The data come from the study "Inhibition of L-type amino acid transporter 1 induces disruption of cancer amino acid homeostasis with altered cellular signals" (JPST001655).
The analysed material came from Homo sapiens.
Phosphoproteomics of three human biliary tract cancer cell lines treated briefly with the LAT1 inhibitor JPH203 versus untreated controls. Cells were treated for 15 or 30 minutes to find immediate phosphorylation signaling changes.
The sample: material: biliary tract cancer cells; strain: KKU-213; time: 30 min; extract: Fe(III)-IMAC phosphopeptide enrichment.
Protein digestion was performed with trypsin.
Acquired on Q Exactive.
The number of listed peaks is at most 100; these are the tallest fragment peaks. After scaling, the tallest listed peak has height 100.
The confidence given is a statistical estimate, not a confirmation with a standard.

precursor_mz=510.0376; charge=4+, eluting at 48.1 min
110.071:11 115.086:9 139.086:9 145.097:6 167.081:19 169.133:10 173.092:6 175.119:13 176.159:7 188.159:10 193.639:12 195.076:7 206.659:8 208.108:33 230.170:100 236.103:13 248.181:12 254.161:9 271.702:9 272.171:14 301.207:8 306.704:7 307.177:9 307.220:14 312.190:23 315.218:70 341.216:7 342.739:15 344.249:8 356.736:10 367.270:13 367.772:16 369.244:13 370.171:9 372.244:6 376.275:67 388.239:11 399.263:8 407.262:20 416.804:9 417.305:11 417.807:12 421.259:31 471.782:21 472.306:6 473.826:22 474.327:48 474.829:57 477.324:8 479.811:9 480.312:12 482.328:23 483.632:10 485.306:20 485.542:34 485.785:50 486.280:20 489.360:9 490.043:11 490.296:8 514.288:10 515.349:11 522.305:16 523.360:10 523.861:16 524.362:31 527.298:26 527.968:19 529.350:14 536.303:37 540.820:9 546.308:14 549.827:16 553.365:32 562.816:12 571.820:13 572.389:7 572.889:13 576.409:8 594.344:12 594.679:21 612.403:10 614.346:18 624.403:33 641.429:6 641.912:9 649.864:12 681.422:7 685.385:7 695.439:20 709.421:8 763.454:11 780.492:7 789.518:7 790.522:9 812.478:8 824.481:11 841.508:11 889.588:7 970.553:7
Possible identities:
1) [TMT6plex]-RLAAAEETAVS[Phospho]PRK[TMT6plex] [95%]
Formula: C79[13C]8H152N23[15N]2O28P; Calculated mass: 2036.1185 Da; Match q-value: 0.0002; Source protein: Protein PAXX (PAXX, Q9BUH6); Residues: 138-151; Species: Homo sapiens; Measured neutral mass: 2036.121 Da
Ion assignments:
* 230.170 = intact tag
* 315.218 = y3 2+
* 376.275 = y1
* 536.303 = b8 2+
* 485.542 = parent-H3PO4 4+
* 624.403 = b4-NH3
* 553.365 = b3-NH3
* 421.259 = b6 2+
* 527.298 = b8-H2O 2+
* 482.328 = b2-NH3
* 485.306 = y7-H3PO4 2+
* 695.439 = b5-NH3
* 614.346 = y9-H3PO4 2+
* 549.827 = y8-H3PO4 2+
* 571.820 = b9 2+
* 562.816 = b9-H2O 2+
* 193.639 = b1 2+
* 649.864 = y10-H3PO4 2+
* 515.349 = y2-NH3
* 824.481 = b6-NH3
* 841.508 = b6
* 356.736 = b5 2+
* 612.403 = y3-NH3
* 399.263 = y5-H3PO4 2+
* 306.704 = y3-NH3 2+
* 970.553 = b7
* 685.385 = y11-H3PO4 2+
* 641.429 = b4